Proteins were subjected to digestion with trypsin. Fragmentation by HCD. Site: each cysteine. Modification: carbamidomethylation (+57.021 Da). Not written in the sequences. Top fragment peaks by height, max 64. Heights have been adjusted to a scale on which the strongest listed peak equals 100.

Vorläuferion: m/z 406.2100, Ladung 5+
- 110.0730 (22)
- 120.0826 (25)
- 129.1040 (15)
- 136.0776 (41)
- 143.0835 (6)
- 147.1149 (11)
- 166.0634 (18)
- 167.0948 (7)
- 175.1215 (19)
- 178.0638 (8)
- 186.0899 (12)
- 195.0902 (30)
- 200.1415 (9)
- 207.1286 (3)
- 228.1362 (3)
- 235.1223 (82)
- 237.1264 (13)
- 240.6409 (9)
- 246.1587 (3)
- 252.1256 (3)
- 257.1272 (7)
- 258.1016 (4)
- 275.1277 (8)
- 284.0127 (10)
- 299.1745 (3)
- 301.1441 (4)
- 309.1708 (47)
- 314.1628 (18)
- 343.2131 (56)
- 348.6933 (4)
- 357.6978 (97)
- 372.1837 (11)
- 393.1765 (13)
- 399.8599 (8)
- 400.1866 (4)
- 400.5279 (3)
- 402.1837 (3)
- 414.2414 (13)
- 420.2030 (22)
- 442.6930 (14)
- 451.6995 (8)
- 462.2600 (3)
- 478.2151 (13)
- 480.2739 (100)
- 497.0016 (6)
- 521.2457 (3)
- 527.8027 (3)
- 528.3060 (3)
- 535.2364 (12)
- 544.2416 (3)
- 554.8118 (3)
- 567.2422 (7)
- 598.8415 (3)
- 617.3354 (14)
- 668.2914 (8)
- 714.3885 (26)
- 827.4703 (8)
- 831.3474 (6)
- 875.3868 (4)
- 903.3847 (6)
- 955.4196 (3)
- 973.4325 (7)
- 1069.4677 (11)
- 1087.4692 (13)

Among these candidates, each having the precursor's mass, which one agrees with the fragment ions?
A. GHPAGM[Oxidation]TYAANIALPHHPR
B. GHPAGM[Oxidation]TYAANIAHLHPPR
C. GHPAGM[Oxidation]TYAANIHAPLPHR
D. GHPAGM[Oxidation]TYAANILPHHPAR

D. Per candidate, the matched b and y ions number 14 for A, 15 for B, 15 for C and 22 for D.

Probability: 99%
Interpreted peaks: 110.0730 Imm-H | 136.0776 Imm-Y | 143.0835 int AA | 167.0948 a2+ | 175.1215 y1+ | 186.0899 int AN | 195.0902 b2+ | 200.1415 int NI-CO | 207.1286 int HP-CO | 228.1362 int NI | 235.1223 int HP | 240.6409 y4++ | 246.1587 y2+ | 257.1272 int AAN | 275.1277 int HH | 299.1745 int ANI | 309.1708 y5++ | 343.2131 y3+ | 357.6978 y6++ | 372.1837 int PHH | 414.2414 y7++ | 420.2030 b5+ | 442.6930 b9-H2O++ | 451.6995 b9++ | 462.2600 y4-H2O+ | 478.2151 b10-H2O++ | 480.2739 y4+ | 527.8027 y9++ | 528.3060 y9++ 13C | 535.2364 b11-H2O++ | 544.2416 b11++ | 554.8118 y10-NH3++ | 567.2422 b6+ | 598.8415 y11++ | 617.3354 y5+ | 668.2914 b7+ | 714.3885 y6+ | 827.4703 y7+ | 831.3474 b8+ | 955.4196 b10-H2O+ | 973.4325 b10+ | 1069.4677 b11-H2O+ | 1087.4692 b11+